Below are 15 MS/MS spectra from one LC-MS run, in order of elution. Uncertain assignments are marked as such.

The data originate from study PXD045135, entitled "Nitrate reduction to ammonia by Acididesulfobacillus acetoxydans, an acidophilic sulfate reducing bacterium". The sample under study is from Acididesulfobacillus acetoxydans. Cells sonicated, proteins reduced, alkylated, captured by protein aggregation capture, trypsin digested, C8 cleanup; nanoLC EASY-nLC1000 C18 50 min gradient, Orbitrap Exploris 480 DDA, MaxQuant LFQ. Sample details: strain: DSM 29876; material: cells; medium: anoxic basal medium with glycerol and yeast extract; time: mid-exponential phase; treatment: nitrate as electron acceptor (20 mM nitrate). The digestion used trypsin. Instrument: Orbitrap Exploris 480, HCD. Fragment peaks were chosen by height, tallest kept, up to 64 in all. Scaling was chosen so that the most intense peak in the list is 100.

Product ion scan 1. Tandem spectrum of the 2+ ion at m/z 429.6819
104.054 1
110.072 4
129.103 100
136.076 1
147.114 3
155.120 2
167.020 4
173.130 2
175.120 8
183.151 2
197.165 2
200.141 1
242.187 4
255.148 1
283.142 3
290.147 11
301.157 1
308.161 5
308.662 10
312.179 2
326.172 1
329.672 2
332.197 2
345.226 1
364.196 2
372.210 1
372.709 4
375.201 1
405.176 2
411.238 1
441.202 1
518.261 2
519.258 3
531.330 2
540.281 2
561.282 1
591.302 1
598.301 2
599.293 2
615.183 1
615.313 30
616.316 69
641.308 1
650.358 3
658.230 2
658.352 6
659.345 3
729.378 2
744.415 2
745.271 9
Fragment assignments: no ion series assigned
Sequences that fit: none found

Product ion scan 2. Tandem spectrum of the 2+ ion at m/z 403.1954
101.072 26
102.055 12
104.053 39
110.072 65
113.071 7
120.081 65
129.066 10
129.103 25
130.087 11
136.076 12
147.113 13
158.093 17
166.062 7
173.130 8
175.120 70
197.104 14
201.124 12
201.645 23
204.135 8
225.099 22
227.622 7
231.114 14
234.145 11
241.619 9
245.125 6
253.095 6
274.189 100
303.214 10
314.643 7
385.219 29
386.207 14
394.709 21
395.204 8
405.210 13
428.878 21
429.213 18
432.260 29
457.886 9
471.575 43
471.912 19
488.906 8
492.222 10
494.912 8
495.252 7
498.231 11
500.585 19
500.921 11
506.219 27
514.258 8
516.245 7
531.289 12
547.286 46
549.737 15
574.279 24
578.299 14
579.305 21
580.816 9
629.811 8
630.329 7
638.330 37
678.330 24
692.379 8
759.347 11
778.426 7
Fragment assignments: no ion series assigned
Sequences that fit: not identified

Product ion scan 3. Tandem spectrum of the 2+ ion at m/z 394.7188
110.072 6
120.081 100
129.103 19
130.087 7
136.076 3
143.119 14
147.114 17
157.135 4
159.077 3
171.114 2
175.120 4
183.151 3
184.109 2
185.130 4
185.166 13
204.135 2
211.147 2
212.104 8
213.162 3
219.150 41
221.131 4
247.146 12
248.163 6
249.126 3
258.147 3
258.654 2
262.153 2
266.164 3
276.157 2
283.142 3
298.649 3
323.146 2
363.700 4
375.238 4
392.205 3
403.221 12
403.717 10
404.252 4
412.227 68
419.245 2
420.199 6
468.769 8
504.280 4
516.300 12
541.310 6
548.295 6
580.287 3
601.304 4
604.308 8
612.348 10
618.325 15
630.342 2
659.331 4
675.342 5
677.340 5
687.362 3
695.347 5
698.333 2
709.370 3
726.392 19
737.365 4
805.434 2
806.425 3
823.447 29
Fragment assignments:
m/z 618.33: y5
m/z 143.12: a2
m/z 175.12: y1
m/z 504.28: y4
m/z 375.24: y3
m/z 601.30: y5-NH3
m/z 262.15: y2
m/z 171.11: b2
Sequences that fit:
1) GLNEISR (prob. 70%)
2) LGNSEIR (prob. 5%)
Likely also present: FVIPNAHKEK (3+, m/z 394.89): y1 147.11, b2 247.15, y2 276.16, y3 404.25, y4 541.31, y5 612.35, y6 726.39, y7 823.45

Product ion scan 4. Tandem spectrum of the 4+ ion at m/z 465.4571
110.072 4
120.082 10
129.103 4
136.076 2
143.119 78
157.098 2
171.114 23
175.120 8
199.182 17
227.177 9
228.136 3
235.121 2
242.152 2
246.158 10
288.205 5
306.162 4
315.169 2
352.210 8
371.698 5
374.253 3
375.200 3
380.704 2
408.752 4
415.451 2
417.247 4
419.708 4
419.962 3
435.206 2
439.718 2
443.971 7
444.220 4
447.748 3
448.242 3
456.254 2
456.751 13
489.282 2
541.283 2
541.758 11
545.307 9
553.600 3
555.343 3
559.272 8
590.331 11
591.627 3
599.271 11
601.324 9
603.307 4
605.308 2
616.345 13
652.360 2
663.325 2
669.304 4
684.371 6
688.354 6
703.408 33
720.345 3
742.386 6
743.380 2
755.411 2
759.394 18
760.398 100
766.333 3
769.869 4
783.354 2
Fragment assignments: no ion series assigned
Sequences that fit: no reliable match

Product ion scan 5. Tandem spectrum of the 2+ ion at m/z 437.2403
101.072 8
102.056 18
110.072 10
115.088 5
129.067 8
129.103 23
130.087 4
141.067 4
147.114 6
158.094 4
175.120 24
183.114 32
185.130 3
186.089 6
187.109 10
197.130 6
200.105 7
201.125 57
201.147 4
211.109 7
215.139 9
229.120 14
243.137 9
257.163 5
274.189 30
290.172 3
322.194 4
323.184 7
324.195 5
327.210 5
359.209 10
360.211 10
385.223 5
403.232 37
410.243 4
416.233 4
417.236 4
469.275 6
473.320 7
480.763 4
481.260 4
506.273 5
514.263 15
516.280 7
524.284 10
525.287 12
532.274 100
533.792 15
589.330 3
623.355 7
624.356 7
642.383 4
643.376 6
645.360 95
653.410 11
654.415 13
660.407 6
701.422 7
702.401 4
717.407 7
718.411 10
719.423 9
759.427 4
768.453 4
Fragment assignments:
m/z 532.27: y4
m/z 645.36: y5
m/z 201.13: a2
m/z 403.23: y3
m/z 274.19: y2
m/z 175.12: y1
m/z 102.06: a1
m/z 514.26: y4-H2O
m/z 229.12: b2
m/z 215.14: internal IE-CO
m/z 243.14: internal IE
m/z 211.11: b2-H2O
m/z 323.18: y5++
m/z 257.16: y2-NH3
m/z 324.20: b3-H2O
m/z 385.22: y3-H2O
m/z 158.09: y1-NH3
Sequences that fit:
1) EVIEEVR (prob. 90%)

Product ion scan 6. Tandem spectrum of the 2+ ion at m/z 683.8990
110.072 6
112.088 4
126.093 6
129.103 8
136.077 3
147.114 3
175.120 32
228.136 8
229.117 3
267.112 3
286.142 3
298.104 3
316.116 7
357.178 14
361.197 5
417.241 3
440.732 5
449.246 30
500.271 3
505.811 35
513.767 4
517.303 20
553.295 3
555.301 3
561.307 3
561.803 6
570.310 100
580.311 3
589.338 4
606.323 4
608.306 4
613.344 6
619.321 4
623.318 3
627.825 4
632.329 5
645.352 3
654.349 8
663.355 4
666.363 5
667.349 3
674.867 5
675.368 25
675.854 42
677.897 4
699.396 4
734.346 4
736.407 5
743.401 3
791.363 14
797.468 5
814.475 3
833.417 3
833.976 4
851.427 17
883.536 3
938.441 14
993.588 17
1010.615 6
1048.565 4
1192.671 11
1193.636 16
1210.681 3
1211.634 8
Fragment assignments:
m/z 505.81: y9++
m/z 175.12: y1
m/z 993.59: y9-NH3
m/z 357.18: b3
m/z 1192.67: b11
m/z 228.14: b2
m/z 613.34: y5-NH3
m/z 1010.62: y9
m/z 126.09: immonium K(ac)-NH3
m/z 797.47: y7-NH3
m/z 112.09: immonium R-NH3
m/z 606.32: b6-H2O
m/z 417.24: y3
m/z 553.30: b5
m/z 814.48: y7
Sequences that fit:
1) K(ac)GEPVAIGRLER (prob. 70%)
Likely also present: EGEIFGGTGTGEGR (2+, m/z 683.82): b3 316.12, y8 734.35, b8 791.36, y10 938.44

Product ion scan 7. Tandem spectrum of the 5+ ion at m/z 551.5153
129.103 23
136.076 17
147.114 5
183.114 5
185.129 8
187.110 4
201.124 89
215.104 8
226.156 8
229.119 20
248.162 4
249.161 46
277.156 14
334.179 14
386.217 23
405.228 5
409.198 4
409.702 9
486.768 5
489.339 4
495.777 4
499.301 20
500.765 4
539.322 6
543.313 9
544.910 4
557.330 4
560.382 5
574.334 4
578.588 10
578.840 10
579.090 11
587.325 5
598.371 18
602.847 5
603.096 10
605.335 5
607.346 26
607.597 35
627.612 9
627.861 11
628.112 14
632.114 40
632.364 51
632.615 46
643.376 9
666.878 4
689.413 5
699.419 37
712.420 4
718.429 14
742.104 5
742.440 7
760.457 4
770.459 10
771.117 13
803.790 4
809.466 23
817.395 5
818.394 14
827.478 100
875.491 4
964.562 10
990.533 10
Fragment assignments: no ion series assigned
Sequences that fit: unassigned
Part of the spectrum fits: LYGATVIPNR (2+, m/z 552.32): b2 277.16, b3 334.18, y3 386.22, y4 499.30, y5 598.37, y6 699.42, y8 827.48, y9 990.53

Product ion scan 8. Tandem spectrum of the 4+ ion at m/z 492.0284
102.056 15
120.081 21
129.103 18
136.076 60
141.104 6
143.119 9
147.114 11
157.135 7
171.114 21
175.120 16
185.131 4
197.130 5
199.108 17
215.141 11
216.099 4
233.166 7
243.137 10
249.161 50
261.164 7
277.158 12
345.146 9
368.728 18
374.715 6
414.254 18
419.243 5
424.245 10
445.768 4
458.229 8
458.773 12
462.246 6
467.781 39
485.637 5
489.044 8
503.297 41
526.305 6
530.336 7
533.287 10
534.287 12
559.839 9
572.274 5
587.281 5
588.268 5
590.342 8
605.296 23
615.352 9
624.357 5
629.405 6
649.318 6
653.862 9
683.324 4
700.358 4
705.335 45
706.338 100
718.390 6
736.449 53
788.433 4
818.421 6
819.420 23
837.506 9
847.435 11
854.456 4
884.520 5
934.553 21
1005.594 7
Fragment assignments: no ion series assigned
Sequences that fit: unassigned

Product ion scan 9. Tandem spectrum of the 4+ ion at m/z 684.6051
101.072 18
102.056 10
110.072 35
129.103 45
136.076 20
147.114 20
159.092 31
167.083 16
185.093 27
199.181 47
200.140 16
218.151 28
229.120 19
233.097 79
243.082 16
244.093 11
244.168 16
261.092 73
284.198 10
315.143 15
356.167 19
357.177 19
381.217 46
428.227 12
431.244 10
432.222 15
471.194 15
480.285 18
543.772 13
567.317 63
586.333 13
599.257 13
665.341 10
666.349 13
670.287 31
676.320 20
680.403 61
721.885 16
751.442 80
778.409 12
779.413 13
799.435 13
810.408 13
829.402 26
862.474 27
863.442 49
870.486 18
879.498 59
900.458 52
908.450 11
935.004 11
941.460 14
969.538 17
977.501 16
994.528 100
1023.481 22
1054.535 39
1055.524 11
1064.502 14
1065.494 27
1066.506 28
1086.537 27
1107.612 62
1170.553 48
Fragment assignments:
m/z 129.10: y1-H2O
m/z 110.07: immonium H
m/z 147.11: y1
m/z 101.07: immonium Q
m/z 244.17: y4++
m/z 200.14: y3-NH3++
m/z 102.06: immonium E
Sequences that fit:
1) AEIEGEMGDSHVGLHARLMSQALRK (prob. 20%)
2) (ac)-TRLTGTDLADLELNIEQYDTNLGK (prob. 15%)
Likely also present: EMLDQALSVYAK (2+, m/z 684.35): y2 218.15, b2 261.09, y4 480.29, y5 567.32, y8 879.50, y10 1107.61

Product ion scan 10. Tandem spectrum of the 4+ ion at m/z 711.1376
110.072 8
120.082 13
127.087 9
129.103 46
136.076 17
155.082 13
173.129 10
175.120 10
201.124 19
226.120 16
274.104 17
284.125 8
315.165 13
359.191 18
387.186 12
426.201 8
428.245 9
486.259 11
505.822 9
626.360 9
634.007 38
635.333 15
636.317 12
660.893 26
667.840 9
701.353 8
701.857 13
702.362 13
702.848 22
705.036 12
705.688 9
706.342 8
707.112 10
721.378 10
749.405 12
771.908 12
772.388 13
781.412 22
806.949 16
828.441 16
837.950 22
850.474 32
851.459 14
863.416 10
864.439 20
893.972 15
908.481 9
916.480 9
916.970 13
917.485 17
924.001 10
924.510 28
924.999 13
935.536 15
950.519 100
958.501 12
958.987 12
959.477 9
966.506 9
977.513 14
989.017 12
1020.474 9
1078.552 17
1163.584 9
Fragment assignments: no ion series assigned
Sequences that fit: unidentified

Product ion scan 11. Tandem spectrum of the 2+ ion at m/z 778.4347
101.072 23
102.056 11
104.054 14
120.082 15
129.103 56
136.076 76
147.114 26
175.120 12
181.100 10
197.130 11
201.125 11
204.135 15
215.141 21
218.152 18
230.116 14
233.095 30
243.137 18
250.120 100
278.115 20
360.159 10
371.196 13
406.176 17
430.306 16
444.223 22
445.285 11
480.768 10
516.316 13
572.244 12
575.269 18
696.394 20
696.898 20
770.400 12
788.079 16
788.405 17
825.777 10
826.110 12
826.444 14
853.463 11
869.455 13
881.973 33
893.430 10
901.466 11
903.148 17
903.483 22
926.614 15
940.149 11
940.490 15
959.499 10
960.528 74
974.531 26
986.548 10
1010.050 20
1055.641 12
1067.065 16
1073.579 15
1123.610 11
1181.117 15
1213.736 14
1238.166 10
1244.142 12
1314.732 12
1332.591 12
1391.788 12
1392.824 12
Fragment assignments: no ion series assigned
Sequences that fit: no reliable match

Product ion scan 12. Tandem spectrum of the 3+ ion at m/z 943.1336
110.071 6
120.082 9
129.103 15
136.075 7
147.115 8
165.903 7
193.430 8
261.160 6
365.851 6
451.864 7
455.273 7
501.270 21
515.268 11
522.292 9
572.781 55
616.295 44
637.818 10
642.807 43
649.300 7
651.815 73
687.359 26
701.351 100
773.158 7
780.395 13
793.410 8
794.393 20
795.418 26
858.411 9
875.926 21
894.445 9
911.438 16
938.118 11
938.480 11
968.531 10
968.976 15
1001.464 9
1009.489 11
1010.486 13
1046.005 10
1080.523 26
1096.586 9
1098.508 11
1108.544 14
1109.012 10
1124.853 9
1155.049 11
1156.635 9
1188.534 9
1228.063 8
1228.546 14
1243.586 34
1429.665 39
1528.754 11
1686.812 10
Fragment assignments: no ion series assigned
Sequences that fit: unassigned
Part of the spectrum fits: AGGRIPENPHDSAVWYADTAAEFEVK (3+, m/z 944.12): b5 455.27, y4 522.29, y7 793.41, y9 1009.49, y10 1080.52, y11 1243.59, y12 1429.67

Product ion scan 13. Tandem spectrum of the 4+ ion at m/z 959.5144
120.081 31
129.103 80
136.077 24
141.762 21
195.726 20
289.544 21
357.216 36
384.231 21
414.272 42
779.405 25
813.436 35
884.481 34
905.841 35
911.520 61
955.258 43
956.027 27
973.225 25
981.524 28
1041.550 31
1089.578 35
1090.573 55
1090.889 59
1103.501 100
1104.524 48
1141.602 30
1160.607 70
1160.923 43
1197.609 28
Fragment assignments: no ion series assigned
Sequences that fit: unidentified

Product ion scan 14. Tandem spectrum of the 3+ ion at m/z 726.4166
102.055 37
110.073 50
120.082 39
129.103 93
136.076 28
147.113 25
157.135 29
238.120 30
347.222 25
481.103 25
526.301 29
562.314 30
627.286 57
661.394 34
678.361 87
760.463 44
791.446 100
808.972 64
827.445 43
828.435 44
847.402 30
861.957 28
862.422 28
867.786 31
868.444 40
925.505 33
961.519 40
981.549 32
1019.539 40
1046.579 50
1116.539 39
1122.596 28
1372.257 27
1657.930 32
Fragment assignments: no ion series assigned
Sequences that fit: no confident match

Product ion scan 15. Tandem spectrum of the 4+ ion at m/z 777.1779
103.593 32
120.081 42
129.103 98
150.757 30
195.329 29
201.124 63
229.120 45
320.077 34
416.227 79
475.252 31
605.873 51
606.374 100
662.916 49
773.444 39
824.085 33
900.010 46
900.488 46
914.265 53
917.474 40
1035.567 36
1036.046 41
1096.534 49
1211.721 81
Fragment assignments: no ion series assigned
Sequences that fit: no peptide assigned